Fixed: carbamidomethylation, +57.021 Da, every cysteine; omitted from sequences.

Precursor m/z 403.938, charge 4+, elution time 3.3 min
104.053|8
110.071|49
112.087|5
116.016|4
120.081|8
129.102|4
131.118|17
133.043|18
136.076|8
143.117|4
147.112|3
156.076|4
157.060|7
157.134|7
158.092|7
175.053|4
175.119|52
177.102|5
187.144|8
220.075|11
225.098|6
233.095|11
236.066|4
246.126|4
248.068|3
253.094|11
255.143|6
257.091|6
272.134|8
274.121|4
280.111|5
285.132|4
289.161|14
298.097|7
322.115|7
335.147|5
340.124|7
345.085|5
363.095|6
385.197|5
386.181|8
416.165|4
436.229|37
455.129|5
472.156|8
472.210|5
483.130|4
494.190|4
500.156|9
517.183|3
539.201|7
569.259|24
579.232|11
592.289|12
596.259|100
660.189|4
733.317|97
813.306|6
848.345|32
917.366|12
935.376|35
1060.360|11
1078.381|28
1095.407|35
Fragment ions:
| m/z | ion |
|---|---|
| 175.12 | y1 |
| 335.15 | y2 |
| 472.21 | y3 |
| 569.26 | y4 |
| 285.13 | y4^2+ |
| 385.20 | y6^2+ |
| 386.18 | y12^4+ |
| 158.09 | y1-NH3 |
| 110.07 | H immonium |
| 112.09 | R-NH3 immonium |
| 133.04 | C(cam) immonium |
| 136.08 | Y immonium |
Plausible peptides:
  AQYQHDTSLPHCR	fairly high
Formula: C67H101N23O22S; Cleavages seen: 6 of 12; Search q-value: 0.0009; Precursor neutral mass: 1611.723 Da; Order not shown by the fragments: Q2-T7, S8-L9

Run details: Proteolytic enzyme: trypsin. Instrument of acquisition: Orbitrap Fusion Lumos.